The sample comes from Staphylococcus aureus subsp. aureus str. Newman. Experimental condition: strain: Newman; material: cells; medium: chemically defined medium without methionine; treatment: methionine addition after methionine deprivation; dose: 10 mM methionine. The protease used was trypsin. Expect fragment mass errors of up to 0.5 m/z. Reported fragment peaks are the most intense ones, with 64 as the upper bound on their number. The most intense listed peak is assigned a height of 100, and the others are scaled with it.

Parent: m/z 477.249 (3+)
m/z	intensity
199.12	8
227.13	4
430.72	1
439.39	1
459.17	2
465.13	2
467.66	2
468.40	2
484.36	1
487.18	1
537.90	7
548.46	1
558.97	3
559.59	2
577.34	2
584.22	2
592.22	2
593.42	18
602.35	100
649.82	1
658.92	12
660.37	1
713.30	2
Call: LIETLFGEDQHK (confidence 99%)
Formula: C64H100N16O21 | Calculated mass: 1428.7249 Da | Bonds covered: 3 of 11 | Precursor neutral mass: 1428.725 Da
Matched peaks: 537.90 (y9 2+), 602.35 (y10 2+), 658.92 (y11 2+), 227.13 (b2), 593.42 (y10-H2O 2+), 199.12 (a2)